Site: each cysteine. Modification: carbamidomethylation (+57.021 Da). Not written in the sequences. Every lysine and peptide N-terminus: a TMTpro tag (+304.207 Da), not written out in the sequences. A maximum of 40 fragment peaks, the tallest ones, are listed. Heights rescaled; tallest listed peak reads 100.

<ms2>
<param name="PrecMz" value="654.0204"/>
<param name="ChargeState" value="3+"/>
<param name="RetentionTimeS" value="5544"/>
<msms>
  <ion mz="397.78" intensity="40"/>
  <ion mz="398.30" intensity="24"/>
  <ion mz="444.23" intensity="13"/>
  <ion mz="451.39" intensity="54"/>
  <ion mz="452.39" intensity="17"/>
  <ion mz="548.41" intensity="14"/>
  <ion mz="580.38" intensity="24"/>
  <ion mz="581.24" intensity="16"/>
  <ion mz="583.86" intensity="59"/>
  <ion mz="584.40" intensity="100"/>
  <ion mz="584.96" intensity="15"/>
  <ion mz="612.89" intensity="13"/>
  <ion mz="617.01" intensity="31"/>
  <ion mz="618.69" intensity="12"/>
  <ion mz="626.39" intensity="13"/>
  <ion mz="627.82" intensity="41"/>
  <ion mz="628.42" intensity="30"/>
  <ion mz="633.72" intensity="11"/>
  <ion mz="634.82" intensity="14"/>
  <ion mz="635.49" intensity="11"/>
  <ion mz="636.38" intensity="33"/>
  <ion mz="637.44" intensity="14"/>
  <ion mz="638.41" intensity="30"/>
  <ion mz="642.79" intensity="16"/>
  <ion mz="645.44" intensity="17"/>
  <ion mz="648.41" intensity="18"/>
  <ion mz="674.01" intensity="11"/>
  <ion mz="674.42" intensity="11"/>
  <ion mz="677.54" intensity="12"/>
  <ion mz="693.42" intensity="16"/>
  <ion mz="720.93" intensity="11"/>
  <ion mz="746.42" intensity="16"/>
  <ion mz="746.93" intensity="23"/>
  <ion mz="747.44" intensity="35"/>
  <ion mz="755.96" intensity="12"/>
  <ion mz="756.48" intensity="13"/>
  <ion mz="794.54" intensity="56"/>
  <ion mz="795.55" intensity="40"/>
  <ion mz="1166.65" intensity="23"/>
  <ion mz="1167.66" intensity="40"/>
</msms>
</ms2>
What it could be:
- FQITPQYDFEVLR (good)
PTMs: only the fixed ones
Molecular formula: C86[13C]7H139N19[15N]2O25
Precursor error: -1.7 ppm
Cleavages seen: 3 of 12
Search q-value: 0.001
Protein: Interleukin-10 receptor subunit beta (IL10RB, Q08334)
Position in protein: 167-179
Measured neutral mass: 1959.039 Da
Fragment assignments:
mz,ion
583.86,y9^2
794.54,b4
397.78,b4^2
580.38,b2
1166.65,y9
648.41,parent-H2O^3
645.44,y5-H2O
693.42,b3

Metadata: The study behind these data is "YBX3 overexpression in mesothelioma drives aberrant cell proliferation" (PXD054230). The analysed material came from Homo sapiens. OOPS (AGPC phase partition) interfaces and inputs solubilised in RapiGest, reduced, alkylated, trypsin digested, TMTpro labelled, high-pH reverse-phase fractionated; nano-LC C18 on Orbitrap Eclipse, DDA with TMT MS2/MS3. Sample details: material: cultured cells; extract: OOPS interface (RNA-bound proteins); mixed conditions: mesothelioma patient-derived cell lines 7T, 8T, 13T and healthy primary control cells. The peptides result from digestion with trypsin. MS2 fragmentation method: CID. Low-resolution MS/MS; allow 0.5 m/z on fragment masses.